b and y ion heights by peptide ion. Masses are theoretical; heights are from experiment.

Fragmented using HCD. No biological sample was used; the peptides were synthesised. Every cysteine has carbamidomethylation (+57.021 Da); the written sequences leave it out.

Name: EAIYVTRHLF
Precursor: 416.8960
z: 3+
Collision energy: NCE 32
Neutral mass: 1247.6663
mass           Intensity (%)  annotation
166.0863       31             y1
201.0870       6              b2
279.1703       14             y2
337.1927       9              y5^2
386.7269       32             y6^2
416.2292       8              y3
468.2585       69             y7^2
524.8005       7              y8^2
572.3303       10             y4
673.3780       100            y5
772.4464       64             y6
935.5098       32             y7
//

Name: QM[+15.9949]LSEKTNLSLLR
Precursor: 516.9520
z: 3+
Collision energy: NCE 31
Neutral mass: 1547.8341
mass           Intensity (%)  annotation
175.1190       15             y1
244.6632       2              y4^2
276.1013       10             b2
288.2030       12             y2
301.2052       1              y5^2
389.1853       1              b3
401.2871       29             y3
408.7505       2              y7^2
472.7980       26             y8^2
488.3191       100            y4
537.3193       12             y9^2
580.8353       66             y10^2
601.4032       36             y5
605.2599       2              b5
637.3774       79             y11^2
710.8951       8              y12^2
715.4461       34             y6
816.4938       39             y7
944.5887       8              y8
1073.6313      1              y9
//

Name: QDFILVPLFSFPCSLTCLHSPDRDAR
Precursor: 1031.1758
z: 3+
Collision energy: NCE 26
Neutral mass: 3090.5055
mass           Intensity (%)  annotation
244.0928       6              b2
246.1561       6              y2
391.1612       13             b3
504.2453       9              b4
517.2841       2              y4
617.3293       7              b5
716.3978       5              b6
892.9120       3              y15^2
926.5346       1              b8
966.4462       3              y16^2
1009.9622      4              y17^2
1083.4963      4              y18^2
1140.0385      2              y19^2
1188.5648      100            y20^2
1238.0990      17             y21^2
1294.6410      17             y22^2
1351.1831      5              y23^2
1424.7173      2              y24^2
//

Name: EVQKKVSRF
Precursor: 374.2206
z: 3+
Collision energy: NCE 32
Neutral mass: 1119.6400
mass           Intensity (%)  annotation
166.0863       7              y1
254.6475       2              y4^2
318.6950       6              y5^2
322.1874       5              y2
382.7425       12             y6^2
409.2194       100            y3
446.7718       3              y7^2
478.2878       7              b8^2
496.3060       5              y8^2
508.2878       94             y4
636.3828       60             y5
764.4777       11             y6
//

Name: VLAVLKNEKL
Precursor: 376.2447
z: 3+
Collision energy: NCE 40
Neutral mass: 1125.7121
mass           Intensity (%)  annotation
132.1019       33             y1
213.1598       68             b2
260.1969       100            y2
284.1969       50             b3
316.1923       10             y5^2
372.7343       8              y6^2
389.2395       23             y3
422.2686       3              y7^2
503.2824       63             y4
631.3774       89             y5
744.4614       33             y6
843.5298       6              y7
914.5670       4              y8
//

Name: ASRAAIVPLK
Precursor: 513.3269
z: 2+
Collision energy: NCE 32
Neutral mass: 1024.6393
mass           Intensity (%)  annotation
147.1128       28             y1
159.0764       1              b2
260.1969       7              y2
285.6715       1              b6^2
315.1775       2              b3
335.2057       5              b7^2
357.2496       44             y3
383.7321       10             b8^2
386.2146       1              b4
434.2924       1              y8^2
456.3181       3              y4
457.2518       3              b5
570.3358       24             b6
640.4392       1              y6
669.4042       100            b7
711.4763       1              y7
766.4570       1              b8
879.5411       24             b9
//

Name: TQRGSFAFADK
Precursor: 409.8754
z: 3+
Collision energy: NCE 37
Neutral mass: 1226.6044
mass           Intensity (%)  annotation
147.1128       77             y1
230.1135       10             b2
240.6263       2              y4^2
262.1397       100            y2
265.6377       4              b5^2
333.1768       79             y3
386.2146       10             b3
443.2361       7              b4
448.2247       3              b8^2
480.2453       46             y4
530.2681       37             b5
551.2824       21             y5
563.7856       2              y10^2
677.3365       24             b6
698.3508       2              y6
748.3737       12             b7
//

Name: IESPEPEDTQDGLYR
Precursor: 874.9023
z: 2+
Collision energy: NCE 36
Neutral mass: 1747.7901
mass           Intensity (%)  annotation
175.1190       10             y1
243.1339       30             b2
330.1660       7              b3
338.1823       7              y2
427.2187       1              b4
451.2664       2              y3
508.2878       65             y4
556.2613       1              b5
597.2753       30             y10^2
623.3148       12             y5
710.3230       2              y12^2
751.3734       10             y6
852.4210       37             y7
967.4479       28             y8
1096.4906      16             y9
1193.5433      100            y10
1322.5859      9              y11
1419.6387      13             y12
1506.6707      5              y13
//

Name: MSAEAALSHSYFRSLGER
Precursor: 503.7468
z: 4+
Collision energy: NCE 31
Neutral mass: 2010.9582
mass           Intensity (%)  annotation
175.1190       13             y1
219.0798       14             b2
417.8792       4              y10^3
446.8898       9              y11^3
484.5845       8              y12^3
508.2635       15             y13^3
514.2696       3              y8^2
531.9426       39             y14^3
557.7856       27             y9^2
574.9568       18             y15^3
598.6358       32             y16^3
626.3151       28             y10^2
627.6465       42             y17^3
669.8311       89             y11^2
726.3731       74             y12^2
761.8917       75             y13^2
797.4102       100            y14^2
861.9315       41             y15^2
//

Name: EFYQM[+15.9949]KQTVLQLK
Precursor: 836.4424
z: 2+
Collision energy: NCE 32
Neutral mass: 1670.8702
mass           Intensity (%)  annotation
147.1128       56             y1
260.1969       75             y2
277.1183       100            b2
388.2554       48             y3
501.3395       91             y4
698.3868       70             y11^2
701.4556       48             y6
771.9211       26             y12^2
829.5142       40             y7
957.6091       47             y8
1104.6445      48             y9
1232.7031      22             y10
//